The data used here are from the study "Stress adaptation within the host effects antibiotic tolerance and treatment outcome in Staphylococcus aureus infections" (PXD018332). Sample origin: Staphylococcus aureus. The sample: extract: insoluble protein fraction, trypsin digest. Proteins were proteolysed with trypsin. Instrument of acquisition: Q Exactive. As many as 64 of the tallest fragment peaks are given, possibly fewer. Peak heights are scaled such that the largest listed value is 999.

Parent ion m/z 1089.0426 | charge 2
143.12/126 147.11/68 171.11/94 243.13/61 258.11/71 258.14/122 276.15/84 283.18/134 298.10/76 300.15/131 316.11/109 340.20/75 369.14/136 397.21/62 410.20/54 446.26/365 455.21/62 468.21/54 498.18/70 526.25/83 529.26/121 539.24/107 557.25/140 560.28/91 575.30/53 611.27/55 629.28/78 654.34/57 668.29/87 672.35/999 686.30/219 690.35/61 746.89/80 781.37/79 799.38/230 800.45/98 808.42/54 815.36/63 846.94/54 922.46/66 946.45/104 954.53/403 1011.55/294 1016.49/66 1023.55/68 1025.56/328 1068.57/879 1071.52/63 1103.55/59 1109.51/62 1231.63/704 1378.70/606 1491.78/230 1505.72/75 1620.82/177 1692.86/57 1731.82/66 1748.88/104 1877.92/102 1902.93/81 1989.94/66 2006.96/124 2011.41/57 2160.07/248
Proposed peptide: GIEEGAELFYGGPGKPEGLEK 99%
Elemental formula: C98H149N23O33
Monoisotopic mass: 2176.0688 Da
Mass error: +0.8 ppm
Share of listed intensity explained: 80%
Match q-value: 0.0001
Source protein: Putative aldehyde dehydrogenase (SAV2122, Q99SD6)
Observed mass: 2176.071 Da
Order taken from the database: G1-I2, G5-A6, P13-G14, G18-L19
Fragment matches:
ion	m/z
y1 +K	147.11
y2 +E	276.15
y4 +GL	446.26
y5 +E	575.30
y6 +P	672.35
y7 +K	800.45
y9 +PG	954.53
y10 +G	1011.55
y11 +G	1068.57
y12 +Y	1231.63
y13 +F	1378.70
y14 +L	1491.78
y15 +E	1620.82
y17 +GA	1748.88
y18 +E	1877.92
y19 +E	2006.96
b2 +GI	171.11
b3 +E	300.15
b6 +EGA	557.25
b7 +E	686.30
b8 +L	799.38
b9 +F	946.45
b10 +Y	1109.51
b15	1505.72
b17 +PE	1731.82
y2-H2O	258.14
y6-H2O	654.34
y19-NH3	1989.94
b5-H2O	468.21
b6-H2O	539.24
b7-H2O	668.29
b8-H2O	781.37
a2	143.12
a6	529.26
IE internal	243.13
EGA internal	258.11
PGK internal	283.18
EEG-H2O internal	298.10
EEG internal	316.11
GPGK internal	340.20
PEGL internal	397.21
PEGLE internal	526.25